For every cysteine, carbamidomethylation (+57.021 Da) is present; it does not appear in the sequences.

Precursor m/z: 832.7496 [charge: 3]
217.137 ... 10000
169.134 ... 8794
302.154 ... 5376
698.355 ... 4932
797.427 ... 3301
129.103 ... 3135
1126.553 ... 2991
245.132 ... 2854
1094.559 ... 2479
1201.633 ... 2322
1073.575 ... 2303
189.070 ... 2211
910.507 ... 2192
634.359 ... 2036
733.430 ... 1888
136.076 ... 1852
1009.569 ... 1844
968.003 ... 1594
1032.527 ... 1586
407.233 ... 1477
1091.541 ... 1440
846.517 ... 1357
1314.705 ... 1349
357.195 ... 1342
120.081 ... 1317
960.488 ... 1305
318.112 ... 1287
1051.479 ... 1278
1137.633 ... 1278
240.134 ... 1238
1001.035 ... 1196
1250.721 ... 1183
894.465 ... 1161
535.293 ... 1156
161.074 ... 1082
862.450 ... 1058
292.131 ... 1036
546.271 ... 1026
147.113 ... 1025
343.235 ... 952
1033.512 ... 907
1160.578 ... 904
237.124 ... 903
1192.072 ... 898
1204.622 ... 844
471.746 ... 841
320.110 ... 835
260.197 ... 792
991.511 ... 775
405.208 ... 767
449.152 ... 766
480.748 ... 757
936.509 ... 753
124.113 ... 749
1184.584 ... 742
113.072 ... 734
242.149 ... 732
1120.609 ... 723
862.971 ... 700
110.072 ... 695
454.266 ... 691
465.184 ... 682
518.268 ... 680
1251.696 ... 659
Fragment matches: 147.113 (y1 +K), 260.197 (y2 +L), 407.233 (y3 +M(+15.99)), 535.293 (y4 +Q), 698.355 (y5 +Y), 797.427 (y6 +V), 910.507 (y7 +L), 1073.575 (y8 +Y), 1201.633 (y9 +Q), 1314.705 (y10 +I), 894.465 (y14(2+)), 968.003 (y15(2+) +F), 1032.527 (y16(2+) +E), 1126.553 (y18(2+) +GM), 1192.072 (y19(2+) +M), 245.132 (b2 +IM), 302.154 (b3 +G), 129.103 (y1-H2O), 343.235 (y3-CH4SO), 518.268 (y4-NH3), 634.359 (y5-CH4SO), 733.430 (y6-CH4SO), 1009.569 (y8-CH4SO), 1137.633 (y9-CH4SO), 1250.721 (y10-CH4SO), 1094.559 (y18-CH4SO(2+)), 217.137 (a2), 161.074 (MG-CO internal), 189.070 (MG internal), 242.149 (IQ internal), 292.131 (QY internal), 318.112 (GME internal), 320.110 (MGM internal), 449.152 (MGME internal), 465.184 (GMEF internal), 120.081 (F immonium), 136.076 (Y immonium)
Hits:
1. IMGMEFSEEKIQYLVYQM(+15.99)LK	secure
Mods: oxidation on M18; Formula: C113H178N24O33S3; Error: +4.8 ppm; Backbone bonds with an ion: 16 of 19; From protein: Mitogen-activated protein kinase 13 (MAPK13, O15264); Location: 117-136; Species: Homo sapiens; Measured neutral mass: 2495.227 Da

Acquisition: This sample is of Homo sapiens origin. The proteins had been digested by trypsin. Fragment ions were generated by HCD.